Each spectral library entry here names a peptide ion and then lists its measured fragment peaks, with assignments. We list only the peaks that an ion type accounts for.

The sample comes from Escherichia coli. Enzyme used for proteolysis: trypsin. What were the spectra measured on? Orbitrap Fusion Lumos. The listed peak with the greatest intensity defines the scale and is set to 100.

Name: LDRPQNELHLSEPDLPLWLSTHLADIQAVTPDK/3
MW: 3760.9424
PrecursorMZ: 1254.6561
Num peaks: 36
359.192 100 y3
460.240 66 y4
608.824 18 b10 2+
716.861 37 b12 2+
822.902 58 b14 2+
871.489 28 y8
879.445 47 b15 2+
927.970 17 b16 2+
966.499 17 b8
984.513 37 b17 2+
1003.040 29 y18 2+
1057.552 39 y10
1059.579 22 y19 2+
1077.550 38 b18 2+
1103.559 23 b9
1134.094 43 b19 2+
1165.618 23 y21 2+
1169.106 17 b20-NH3 2+
1170.636 26 y11
1178.614 27 y31 3+
1216.642 22 b10
1248.654 25 p-H2O 3+
1296.667 17 b22 2+
1307.691 24 y12
1353.198 29 b23 2+
1432.724 35 b12
1446.236 29 b25 2+
1446.734 63 b25 2+ 13C
1495.772 26 y14
1496.776 35 y14 13C
1608.857 19 y15
1644.802 34 b14
1651.861 24 b29 2+
1693.385 16 b30-H2O 2+
1702.385 18 b30 2+
1757.885 20 b15
Probability: 99%

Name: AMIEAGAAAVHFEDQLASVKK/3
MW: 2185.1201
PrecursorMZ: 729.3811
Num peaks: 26
129.102 48 y1-H2O
175.090 82 a2
200.102 17 internal AGA
203.085 100 b2
215.139 33 internal IE-CO
243.133 40 internal IE
275.207 32 y2
314.171 15 internal IEA
316.169 26 b3
445.210 18 b4
651.346 30 y11 2+
700.879 17 y12 2+
736.398 20 y13 2+
771.917 23 y14 2+
773.490 21 y7
835.947 71 y16 2+
871.465 80 y17 2+
926.981 20 y18-H2O 2+
935.987 65 y18 2+
936.489 96 y18 2+ 13C
992.529 31 y19 2+
993.029 60 y19 2+ 13C
1017.555 24 y9
1164.625 44 y10
1301.686 44 y11
1302.689 48 y11 13C
Probability: 99%